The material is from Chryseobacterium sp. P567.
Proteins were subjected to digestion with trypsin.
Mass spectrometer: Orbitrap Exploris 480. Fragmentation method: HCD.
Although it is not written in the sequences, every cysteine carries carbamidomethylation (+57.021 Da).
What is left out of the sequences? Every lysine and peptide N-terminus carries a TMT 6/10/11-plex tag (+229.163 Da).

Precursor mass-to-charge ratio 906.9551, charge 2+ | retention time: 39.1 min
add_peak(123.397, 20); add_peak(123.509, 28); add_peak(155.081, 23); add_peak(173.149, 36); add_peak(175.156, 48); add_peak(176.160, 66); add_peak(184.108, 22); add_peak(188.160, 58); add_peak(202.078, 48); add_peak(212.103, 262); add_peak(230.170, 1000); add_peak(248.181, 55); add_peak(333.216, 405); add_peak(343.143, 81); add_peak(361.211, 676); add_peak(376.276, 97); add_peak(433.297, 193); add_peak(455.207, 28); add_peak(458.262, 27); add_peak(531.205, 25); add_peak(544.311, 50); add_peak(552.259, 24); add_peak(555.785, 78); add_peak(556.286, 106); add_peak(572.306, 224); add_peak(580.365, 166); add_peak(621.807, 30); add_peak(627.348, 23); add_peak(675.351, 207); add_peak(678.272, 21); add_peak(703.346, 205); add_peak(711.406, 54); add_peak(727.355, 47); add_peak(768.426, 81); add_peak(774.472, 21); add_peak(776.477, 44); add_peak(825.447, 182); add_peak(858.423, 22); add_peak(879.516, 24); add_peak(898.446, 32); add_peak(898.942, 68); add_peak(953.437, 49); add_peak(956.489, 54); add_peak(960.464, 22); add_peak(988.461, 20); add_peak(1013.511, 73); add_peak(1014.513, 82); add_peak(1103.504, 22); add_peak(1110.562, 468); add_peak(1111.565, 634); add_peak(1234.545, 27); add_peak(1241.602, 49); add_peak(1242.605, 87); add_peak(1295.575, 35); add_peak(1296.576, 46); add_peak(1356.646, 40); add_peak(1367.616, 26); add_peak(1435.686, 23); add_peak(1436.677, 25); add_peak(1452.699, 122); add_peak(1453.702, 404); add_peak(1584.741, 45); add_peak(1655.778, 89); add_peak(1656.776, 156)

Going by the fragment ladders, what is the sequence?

Taking the precursor at m/z 906.9551 with its charge of 2+, we get a neutral mass of 1811.896 Da.

Series: y; read from: C-terminus; start: water plus a proton (19.018):
y1 376.276: +357.258 = K(+229.16)
y2 433.297: +57.021 = G
y3 580.365: +147.068 = F
y4 711.406: +131.041 = M
y5 768.426: +57.020 = G
y6 825.447: +57.021 = G
y7 956.489: +131.042 = M
y8 1013.511: +57.022 = G
y9 1110.562: +97.051 = P
y10 1241.602: +131.040 = M
y12 1452.699: +211.097 = tentatively N + P, order unknown
From the final y ion to the whole peptide (MH+): 360.20 = M with the terminal +229.16

b ions read from the N-terminal end; the starting point is a proton (1.007):
b1 361.211: +360.204 = M with the terminal +229.16
b2 458.262: +97.051 = P
b3 572.306: +114.044 = N
b4 703.346: +131.040 = M
b ion 988.461: +285.115 = an unresolved gap

matched_peptide = MPNMPGMGGMFGK; calculated_mass = 1811.896 Da.

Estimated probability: 99%
Interpreted peaks: int PG 155.081; int PN-CO 184.108; int PN 212.103; cleaved tag 230.170; a1 333.216; int PNM 343.143; b1 361.211; y1 376.276; y2 433.297; b2 458.262; int PGMGGM 531.205; a3 544.311; y9++ 555.785; y9++ isotope 556.286; b3 572.306; y3 580.365; a4 675.351; b4 703.346; y4 711.406; y5 768.426; y6 825.447; prec-NH3++ 898.446; prec-NH3++ isotope 898.942; y7 956.489; a7 960.464; b7 988.461; y8 1013.511; y8 isotope 1014.513; y9 1110.562; y9 isotope 1111.565; y10 1241.602; y12 1452.699